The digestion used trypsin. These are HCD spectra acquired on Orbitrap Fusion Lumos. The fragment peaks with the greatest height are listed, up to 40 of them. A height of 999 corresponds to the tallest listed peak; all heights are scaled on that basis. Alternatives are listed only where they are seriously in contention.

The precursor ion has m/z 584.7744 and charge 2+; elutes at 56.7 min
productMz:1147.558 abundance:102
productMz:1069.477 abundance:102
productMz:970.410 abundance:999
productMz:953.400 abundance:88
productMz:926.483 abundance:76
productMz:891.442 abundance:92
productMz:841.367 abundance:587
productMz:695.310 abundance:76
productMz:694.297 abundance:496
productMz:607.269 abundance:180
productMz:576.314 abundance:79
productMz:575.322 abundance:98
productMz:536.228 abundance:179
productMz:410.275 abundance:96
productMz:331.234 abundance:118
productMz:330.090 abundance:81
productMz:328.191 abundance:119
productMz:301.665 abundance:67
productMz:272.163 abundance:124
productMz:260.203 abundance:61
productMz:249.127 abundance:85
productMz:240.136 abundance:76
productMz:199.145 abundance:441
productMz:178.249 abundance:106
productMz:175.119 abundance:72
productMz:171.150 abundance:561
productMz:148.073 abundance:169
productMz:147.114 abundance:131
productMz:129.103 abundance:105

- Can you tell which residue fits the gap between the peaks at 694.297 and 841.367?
  That is a gap of 147.070, so it matches phenylalanine (F) (residue mass 147.068).

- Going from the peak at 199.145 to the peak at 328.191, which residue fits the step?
  With a residue mass of 129.043, glutamate (E) matches the gap of 129.046.

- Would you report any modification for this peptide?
  Yep: carbamidomethylation on C9.

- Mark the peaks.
  175.119 y1; 536.228 y4; 607.269 y5; 694.297 y6; 841.367 y7; 970.410 y8; 1069.477 y9; 199.145 b2; 328.191 b3; 171.150 a2

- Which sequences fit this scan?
  VVEFSANSC[Carbamidomethyl]R 99%

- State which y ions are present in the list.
  y1, y4, y5, y6, y7, y8 and y9.